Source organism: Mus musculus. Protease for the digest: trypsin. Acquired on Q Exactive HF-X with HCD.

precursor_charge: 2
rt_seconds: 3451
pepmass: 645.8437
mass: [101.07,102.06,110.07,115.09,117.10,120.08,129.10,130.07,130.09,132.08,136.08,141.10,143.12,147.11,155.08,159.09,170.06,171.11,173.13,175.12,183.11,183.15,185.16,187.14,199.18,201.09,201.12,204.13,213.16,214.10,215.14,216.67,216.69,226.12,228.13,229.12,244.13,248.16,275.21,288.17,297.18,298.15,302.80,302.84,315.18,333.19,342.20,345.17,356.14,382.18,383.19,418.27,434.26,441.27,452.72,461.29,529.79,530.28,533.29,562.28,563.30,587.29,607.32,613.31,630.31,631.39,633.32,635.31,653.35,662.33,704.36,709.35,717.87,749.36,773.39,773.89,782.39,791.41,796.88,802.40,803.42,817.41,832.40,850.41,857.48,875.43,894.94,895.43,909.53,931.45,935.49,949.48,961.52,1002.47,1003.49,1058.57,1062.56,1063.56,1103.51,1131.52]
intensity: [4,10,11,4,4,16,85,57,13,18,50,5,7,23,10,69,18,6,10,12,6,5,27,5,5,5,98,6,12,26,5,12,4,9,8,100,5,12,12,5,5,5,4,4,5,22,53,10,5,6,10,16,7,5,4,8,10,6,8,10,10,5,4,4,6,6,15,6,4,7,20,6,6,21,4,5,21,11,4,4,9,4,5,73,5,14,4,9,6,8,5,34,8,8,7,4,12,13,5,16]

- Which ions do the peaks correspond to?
  102.06 [immonium E], 129.10 [y(1)-H2O+], 130.09 [y(1)-NH3+], 147.11 [y(1)+], 201.12 [a(2)+], 229.12 [b(2)+], 248.16 [y(2)+], 342.20 [b(3)+], 418.27 [y(4)+], 441.27 [b(4)+], 533.29 [y(5)+], 662.33 [y(6)+], 749.36 [y(7)+], 832.40 [y(8)-H2O+], 850.41 [y(8)+], 949.48 [y(9)+], 1062.56 [y(10)+], 1063.56 [y(10)+ M+1]

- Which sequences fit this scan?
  {"DILVTSEDGITK": "almost certain, 99%"}

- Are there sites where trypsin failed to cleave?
  None present.

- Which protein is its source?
  Enoyl-CoA delta isomerase 3, peroxisomal (Eci3, Q78JN3), residues 63 to 74 (not unique: other genes encoding it, 1).